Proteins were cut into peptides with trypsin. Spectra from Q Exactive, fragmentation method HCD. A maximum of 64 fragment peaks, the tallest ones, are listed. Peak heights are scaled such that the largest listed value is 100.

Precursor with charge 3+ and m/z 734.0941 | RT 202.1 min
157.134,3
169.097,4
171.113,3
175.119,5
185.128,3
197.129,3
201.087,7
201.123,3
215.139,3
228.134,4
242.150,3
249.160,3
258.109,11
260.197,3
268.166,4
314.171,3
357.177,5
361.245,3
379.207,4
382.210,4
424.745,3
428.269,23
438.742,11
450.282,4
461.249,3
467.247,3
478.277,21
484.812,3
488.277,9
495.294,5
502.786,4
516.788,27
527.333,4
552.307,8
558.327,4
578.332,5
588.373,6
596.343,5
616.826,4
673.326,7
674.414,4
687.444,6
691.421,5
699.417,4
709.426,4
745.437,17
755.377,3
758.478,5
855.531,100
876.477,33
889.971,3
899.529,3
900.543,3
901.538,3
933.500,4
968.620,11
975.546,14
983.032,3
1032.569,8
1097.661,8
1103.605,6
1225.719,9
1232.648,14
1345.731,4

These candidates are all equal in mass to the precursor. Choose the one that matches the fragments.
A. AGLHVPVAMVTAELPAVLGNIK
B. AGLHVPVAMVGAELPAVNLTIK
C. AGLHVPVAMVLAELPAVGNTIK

Option B, AGLHVPVAMVGAELPAVNLTIK. Number of matched b and y ions: 10 for A, 26 for B and 11 for C.

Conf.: good, 90%
Annotation:
PA internal: 169.097
GL internal: 171.113
VP internal: 197.129
AE internal: 201.087
LT internal: 215.139
NL internal: 228.134
b3: 242.150
GAE internal: 258.109
y2: 260.197
PVA internal: 268.166
AEL internal: 314.171
VGAE internal: 357.177
y3: 361.245
b4: 379.207
PAVN internal: 382.210
y8^2: 428.269
b9^2: 438.742
a5: 450.282
b5: 478.277
y9^2: 484.812
b10^2: 488.277
PAVNL internal: 495.294
b11^2: 516.788
b12^2: 552.307
y5: 588.373
PAVNLT internal: 596.343
b13^2: 616.826
y6: 687.444
b8: 745.437
y7: 758.478
y8: 855.531
b9: 876.477
y9: 968.620
b10: 975.546
b11: 1032.569
y10: 1097.661
b12: 1103.605
y12: 1225.719
b13: 1232.648
b14: 1345.731